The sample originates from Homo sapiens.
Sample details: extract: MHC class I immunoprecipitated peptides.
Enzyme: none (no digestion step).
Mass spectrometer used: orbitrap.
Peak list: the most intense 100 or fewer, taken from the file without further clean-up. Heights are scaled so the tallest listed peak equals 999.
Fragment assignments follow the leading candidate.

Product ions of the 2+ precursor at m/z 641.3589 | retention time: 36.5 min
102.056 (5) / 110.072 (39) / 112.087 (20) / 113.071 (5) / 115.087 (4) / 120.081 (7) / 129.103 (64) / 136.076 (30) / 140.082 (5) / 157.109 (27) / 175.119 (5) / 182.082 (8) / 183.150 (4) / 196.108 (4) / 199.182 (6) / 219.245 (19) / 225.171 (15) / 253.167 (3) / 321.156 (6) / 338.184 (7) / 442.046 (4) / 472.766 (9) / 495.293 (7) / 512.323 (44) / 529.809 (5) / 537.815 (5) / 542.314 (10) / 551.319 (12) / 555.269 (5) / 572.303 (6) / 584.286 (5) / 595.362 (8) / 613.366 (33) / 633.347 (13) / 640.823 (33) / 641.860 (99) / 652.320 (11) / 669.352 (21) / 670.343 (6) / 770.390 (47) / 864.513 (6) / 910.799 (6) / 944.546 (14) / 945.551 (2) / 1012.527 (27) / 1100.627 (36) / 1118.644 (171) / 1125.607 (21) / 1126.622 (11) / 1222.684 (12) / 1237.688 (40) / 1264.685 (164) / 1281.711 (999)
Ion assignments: y1 (182.082), y2 (338.184), y4 (572.303), y5 (669.352), y6 (770.390), y8 (1012.527), y9 (1125.607), b4 (512.323), b5 (613.366), b8 (944.546), b8^2 (472.766), b9 (1100.627), y2-17 (321.156), y4-17 (555.269), y5-17 (652.320), b2-17 (253.167), b4-17 (495.293), b5-18 (595.362), b9-17^2 (542.314), p (1281.711), imm. E (102.056), imm. H (110.072), imm. R-17 (112.087), imm. Y (136.076), b8 isotope (945.551)
Assignment: RIIETPPHRY
ID confidence: 99%
Competing matches: none
PTMs: none
Molecular formula: C58H92N18O15
Error: +3.3 ppm
Intensity explained: 65%
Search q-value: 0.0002
Taxon: Homo sapiens
Precursor neutral mass: 1280.703 Da
Residues whose order the peaks leave open: I3-E4, P7-H8